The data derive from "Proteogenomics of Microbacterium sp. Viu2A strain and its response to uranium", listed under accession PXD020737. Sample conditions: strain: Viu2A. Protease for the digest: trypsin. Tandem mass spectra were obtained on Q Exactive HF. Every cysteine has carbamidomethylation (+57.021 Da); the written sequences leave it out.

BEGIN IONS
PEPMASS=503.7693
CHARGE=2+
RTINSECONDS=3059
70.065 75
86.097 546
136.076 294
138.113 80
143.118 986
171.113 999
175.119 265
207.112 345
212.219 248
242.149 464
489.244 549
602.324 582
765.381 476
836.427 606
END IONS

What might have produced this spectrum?
GLAYIANER
Match confidence: very strong
Next best: -

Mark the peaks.
imm(L/I) at 86.097 | imm(Y) at 136.076 | a2 at 143.118 | b2 at 171.113 | y1 at 175.119 | b3 at 242.149 | y4 at 489.244 | y5 at 602.324 | y6 at 765.381 | y7 at 836.427

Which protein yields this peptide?
D-inositol 3-phosphate glycosyltransferase (F6W70_00955, A0AAD3X2S0, Microbacterium maritypicum), residues 134 to 142 (other genes whose proteins hold it: 3).

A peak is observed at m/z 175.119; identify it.
The annotation at m/z 175.119 is y1, which stands for the last residue (R), charge 1+.

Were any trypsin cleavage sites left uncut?
Count: 0.

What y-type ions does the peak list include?
y1, y4, y5, y6 and y7.